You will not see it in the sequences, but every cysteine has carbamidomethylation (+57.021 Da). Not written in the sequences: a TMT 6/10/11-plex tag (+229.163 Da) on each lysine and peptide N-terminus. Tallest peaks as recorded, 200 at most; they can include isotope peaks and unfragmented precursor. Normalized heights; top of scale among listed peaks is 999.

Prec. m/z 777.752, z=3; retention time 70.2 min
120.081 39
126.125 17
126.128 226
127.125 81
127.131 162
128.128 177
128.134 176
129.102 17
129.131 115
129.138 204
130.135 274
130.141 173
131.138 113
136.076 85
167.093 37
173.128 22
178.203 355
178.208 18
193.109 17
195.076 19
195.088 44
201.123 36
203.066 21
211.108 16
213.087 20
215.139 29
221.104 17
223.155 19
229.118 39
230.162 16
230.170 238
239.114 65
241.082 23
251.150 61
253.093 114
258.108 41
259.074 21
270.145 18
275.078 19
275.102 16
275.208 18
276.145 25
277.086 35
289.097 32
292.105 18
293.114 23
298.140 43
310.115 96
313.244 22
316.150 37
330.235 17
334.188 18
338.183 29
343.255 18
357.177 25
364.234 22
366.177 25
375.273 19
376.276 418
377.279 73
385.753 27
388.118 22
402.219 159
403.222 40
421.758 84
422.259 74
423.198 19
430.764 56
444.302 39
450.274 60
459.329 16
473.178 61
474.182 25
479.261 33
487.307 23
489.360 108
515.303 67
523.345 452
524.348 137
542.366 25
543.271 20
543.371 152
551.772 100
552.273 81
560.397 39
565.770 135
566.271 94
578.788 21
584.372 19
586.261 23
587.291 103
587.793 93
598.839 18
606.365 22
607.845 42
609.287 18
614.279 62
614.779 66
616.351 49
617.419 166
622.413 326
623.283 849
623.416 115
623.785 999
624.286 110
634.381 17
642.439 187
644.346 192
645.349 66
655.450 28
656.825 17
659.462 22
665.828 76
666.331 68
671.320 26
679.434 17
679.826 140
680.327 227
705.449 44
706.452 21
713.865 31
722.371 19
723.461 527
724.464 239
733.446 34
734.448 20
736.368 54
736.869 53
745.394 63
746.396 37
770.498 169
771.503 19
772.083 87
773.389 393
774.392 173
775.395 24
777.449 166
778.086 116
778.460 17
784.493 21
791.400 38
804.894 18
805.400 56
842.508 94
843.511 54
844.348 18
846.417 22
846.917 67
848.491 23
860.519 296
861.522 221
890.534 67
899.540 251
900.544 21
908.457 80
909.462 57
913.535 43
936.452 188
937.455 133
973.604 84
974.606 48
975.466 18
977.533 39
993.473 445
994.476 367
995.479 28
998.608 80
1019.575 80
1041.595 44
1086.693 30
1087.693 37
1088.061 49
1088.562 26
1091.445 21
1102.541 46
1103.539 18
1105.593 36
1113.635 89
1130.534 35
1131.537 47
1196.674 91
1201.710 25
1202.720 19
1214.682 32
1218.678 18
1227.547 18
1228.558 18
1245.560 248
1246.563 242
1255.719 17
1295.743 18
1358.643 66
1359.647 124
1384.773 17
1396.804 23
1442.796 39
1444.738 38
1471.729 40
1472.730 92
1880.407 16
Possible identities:
1. GDLEEYGHDLLHTVFK (0.99)
Formula: C101[13C]8H165N23[15N]2O31
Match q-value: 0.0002
Residues the ladder does not order: G1-D2
Matched peaks:
376.276 → y1
523.345 → y2
622.413 → y3
723.461 → y4
860.519 → y5
430.764 → y5²⁺
973.604 → y6
487.307 → y6²⁺
1086.693 → y7
1201.710 → y8
402.219 → b2
515.303 → b3
644.346 → b4
773.389 → b5
936.452 → b6
993.473 → b7
1130.534 → b8
565.770 → b8²⁺
1245.560 → b9
623.283 → b9²⁺
1358.643 → b10
679.826 → b10²⁺
1471.729 → b11
736.368 → b11²⁺
804.894 → b12²⁺
705.449 → y4-H2O
842.508 → y5-H2O
421.758 → y5-H2O²⁺
975.466 → b7-H2O
1227.547 → b9-H2O
614.279 → b9-H2O²⁺
846.417 → b13-H2O²⁺
616.351 → a4
745.394 → a5
908.457 → a6
1102.541 → a8
772.083 → precursor-NH3³⁺
167.093 → int GH-CO
173.128 → int TV-CO
195.088 → int GH
201.123 → int TV
221.104 → int HT-H2O
223.155 → int LH-CO
229.118 → int DL
239.114 → int HT
251.150 → int LH
253.093 → int HD
275.102 → int EY-H2O
293.114 → int EY
310.115 → int GHD
338.183 → int HTV
364.234 → int LLH
366.177 → int HDL
423.198 → int GHDL
473.178 → int YGHD
479.261 → int HDLL
120.081 → imm F
136.076 → imm Y
230.170 → cleaved tag
126.125 → reporter ion
126.128 → reporter ion
127.125 → reporter ion
127.131 → reporter ion
128.128 → reporter ion
128.134 → reporter ion
129.131 → reporter ion
129.138 → reporter ion
130.135 → reporter ion
130.141 → reporter ion
131.138 → reporter ion
377.279 → y1 iso1
403.222 → b2 iso1
422.259 → y5-H2O²⁺ iso1
474.182 → int YGHD iso1
524.348 → y2 iso1
566.271 → b8²⁺ iso1
614.779 → b9-H2O²⁺ iso1
623.416 → y3 iso1
623.785 → b9²⁺ iso1
624.286 → b9²⁺ iso2
645.349 → b4 iso1
680.327 → b10²⁺ iso1
706.452 → y4-H2O iso1
724.464 → y4 iso1
736.869 → b11²⁺ iso1
746.396 → a5 iso1
774.392 → b5 iso1
775.395 → b5 iso2
843.511 → y5-H2O iso1
861.522 → y5 iso1
909.462 → a6 iso1
937.455 → b6 iso1
974.606 → y6 iso1
994.476 → b7 iso1
995.479 → b7 iso2
1087.693 → y7 iso1
1103.539 → a8 iso1
1131.537 → b8 iso1
1202.720 → y8 iso1
1228.558 → b9-H2O iso1
1246.563 → b9 iso1
Apparently also in the isolation window: ITVVQEVDTVEICGALK (3+, m/z 778.11): b2 444.302, y2 489.360, b3 543.371, y3 560.397, y4 617.419, b4 642.439, b5 770.498, y5 777.449, y6 890.534, b6 899.540, b7 998.608, y7 1019.575, b8 1113.635, b9 1214.682, b11 1442.796

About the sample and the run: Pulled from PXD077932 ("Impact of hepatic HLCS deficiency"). In terms of species, the sample is from Mus musculus. Sample conditions: run type: fraction series; material: liver; genotype: Hlcs floxed; time: 24 h fasted; tmt mix: eGFP-injected control and iCre-injected Hlcs liver knockout; fraction: 5. Digestion: trypsin. Fragmentation: HCD; instrument: Orbitrap Fusion Lumos.